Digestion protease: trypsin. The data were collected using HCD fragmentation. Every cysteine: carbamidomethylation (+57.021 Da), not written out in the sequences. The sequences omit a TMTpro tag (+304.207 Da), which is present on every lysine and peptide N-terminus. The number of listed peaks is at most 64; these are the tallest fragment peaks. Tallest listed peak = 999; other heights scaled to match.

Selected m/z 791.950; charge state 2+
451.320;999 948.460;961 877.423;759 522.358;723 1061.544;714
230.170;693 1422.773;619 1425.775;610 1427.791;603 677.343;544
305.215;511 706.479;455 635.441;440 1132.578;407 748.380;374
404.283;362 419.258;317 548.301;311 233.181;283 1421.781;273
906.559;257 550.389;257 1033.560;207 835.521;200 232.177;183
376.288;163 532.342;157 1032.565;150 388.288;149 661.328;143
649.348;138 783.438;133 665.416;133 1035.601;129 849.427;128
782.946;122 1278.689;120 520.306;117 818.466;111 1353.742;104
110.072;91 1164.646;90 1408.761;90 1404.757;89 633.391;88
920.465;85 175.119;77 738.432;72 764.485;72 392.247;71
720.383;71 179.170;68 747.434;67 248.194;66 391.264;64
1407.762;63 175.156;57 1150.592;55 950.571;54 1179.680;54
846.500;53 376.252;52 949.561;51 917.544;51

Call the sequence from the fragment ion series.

The precursor has m/z 791.950 and charge 2+, which gives a neutral mass of 1581.885 Da.

Start at 19.018 (water plus a proton) and follow the y series from the C-terminus:
y1 451.320: +432.302 = K(+304.21)
y2 522.358: +71.038 = A
y3 635.441: +113.083 = L/I
y4 706.479: +71.038 = A
y5 835.521: +129.042 = E
y6 906.559: +71.038 = A
y7 1035.601: +129.042 = E
y8 1164.646: +129.045 = E
Spacing between the final y ion and MH+: 418.25 = N with the terminal +304.21

The b series goes from the N-terminus, and its starting value is a proton (1.007):
b1 419.258: +418.251 = N with the terminal +304.21
b2 548.301: +129.043 = E
b3 677.343: +129.042 = E
b4 748.380: +71.037 = A
b5 877.423: +129.043 = E
b6 948.460: +71.037 = A
b7 1061.544: +113.084 = L/I
b8 1132.578: +71.034 = A
Delta (MH+ - H2O - last b): 432.30 = K(+304.21)

It matches NEEAEALAK, which is 1581.886 Da by calculation. These steps cannot tell L from I.

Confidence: 99%
Identified fragments:
- 451.320: y1
- 948.460: b6
- 877.423: b5
- 522.358: y2
- 1061.544: b7
- 677.343: b3
- 305.215: cleaved tag
- 706.479: y4
- 635.441: y3
- 1132.578: b8
- 748.380: b4
- 419.258: b1
- 548.301: b2
- 906.559: y6
- 835.521: y5
- 649.348: a3
- 783.438: prec-NH3^2
- 1035.601: y7
- 849.427: a5
- 782.946: prec-H2O^2
- 520.306: a2
- 1164.646: y8
- 920.465: a6
- 720.383: a4
- 391.264: a1
Apparently also in the isolation window: VQTGQVDVK, charge 2, m/z 791.48; its peaks: b2 532.342, y2 550.389, b3 633.391, y3 665.416, y4 764.485, b5 818.466, b6 917.544, y6 949.561, b7 1032.565